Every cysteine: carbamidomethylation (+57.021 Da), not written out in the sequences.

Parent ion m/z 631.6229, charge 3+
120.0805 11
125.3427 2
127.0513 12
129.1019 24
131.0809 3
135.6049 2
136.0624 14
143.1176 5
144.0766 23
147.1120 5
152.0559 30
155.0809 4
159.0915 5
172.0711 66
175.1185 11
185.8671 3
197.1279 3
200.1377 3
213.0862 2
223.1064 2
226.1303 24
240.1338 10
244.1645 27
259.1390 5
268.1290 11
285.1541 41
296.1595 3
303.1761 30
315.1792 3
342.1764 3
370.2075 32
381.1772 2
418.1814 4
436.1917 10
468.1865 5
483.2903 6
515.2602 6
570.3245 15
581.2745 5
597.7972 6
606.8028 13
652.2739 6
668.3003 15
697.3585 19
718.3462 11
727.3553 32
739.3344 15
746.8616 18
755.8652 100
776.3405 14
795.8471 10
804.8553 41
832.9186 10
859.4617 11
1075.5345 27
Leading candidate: NGIGPGSHSEFAASIGS(+79.97)PK
Match confidence: 99%
PTMs: phosphorylation on S17
Precursor mass error: +0.2 ppm
Matched intensity: 68%
Protein match: Protein bicaudal C homolog 1 (BICC1, Q9H694)
Protein positions: 820-838
Organism: Homo sapiens
Measured neutral mass: 1891.847 Da
Fragment matches:
147.1120: y1
244.1645: y2
468.1865: y4
581.2745: y5
668.3003: y6
739.3344: y7
776.3405: y15 2+
804.8553: y16 2+
172.0711: b2
285.1541: b3
342.1764: b4
129.1019: y1-H2O
370.2075: y4-H3PO4
483.2903: y5-H3PO4
570.3245: y6-H3PO4
859.4617: y9-H3PO4
1075.5345: y11-H3PO4
606.8028: y12-H3PO4 2+
727.3553: y15-H3PO4 2+
755.8652: y16-H3PO4 2+
795.8471: y16-H2O 2+
268.1290: b3-NH3
144.0766: a2
155.0809: int. GP
120.0805: F immonium

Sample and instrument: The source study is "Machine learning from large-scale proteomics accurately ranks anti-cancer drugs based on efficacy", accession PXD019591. Sampled organism(s): Homo sapiens. Proteolytic enzyme: trypsin. Instrument of acquisition: Q Exactive Plus.